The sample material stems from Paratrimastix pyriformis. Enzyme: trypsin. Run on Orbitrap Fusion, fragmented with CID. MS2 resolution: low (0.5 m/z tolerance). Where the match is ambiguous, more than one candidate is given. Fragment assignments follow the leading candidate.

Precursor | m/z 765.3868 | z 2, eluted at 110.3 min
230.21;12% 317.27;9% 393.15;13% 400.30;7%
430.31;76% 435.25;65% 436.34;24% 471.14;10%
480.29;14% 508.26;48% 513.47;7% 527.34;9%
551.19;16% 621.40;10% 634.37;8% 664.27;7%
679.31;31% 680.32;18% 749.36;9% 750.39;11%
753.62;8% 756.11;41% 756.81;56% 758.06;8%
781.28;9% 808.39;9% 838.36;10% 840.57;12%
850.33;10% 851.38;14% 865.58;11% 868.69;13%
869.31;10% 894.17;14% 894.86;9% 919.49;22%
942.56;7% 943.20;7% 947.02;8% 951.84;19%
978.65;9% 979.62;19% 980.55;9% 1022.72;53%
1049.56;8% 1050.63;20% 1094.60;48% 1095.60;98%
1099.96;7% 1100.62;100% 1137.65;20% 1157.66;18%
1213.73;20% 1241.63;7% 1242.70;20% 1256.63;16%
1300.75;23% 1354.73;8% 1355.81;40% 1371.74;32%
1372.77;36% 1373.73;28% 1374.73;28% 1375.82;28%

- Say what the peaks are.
  393.15: b1, 430.31: y4, 480.29: a2, 508.26: b2, 527.34: y5-H2O, 621.40: b3, 749.36: y7, 753.62: a4, 756.81: precursor-H2O++, 781.28: b4, 838.36: b5, 1022.72: y9, 1100.62: b7, 1137.65: y10, 1157.66: b8, 1256.63: b9, 1355.81: b10

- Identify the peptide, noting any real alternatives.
    [+229.1629]-YDLC[+57.0215]GFDGVVR, probability 0.99

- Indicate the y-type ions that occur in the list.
  y4, y7, y9 and y10.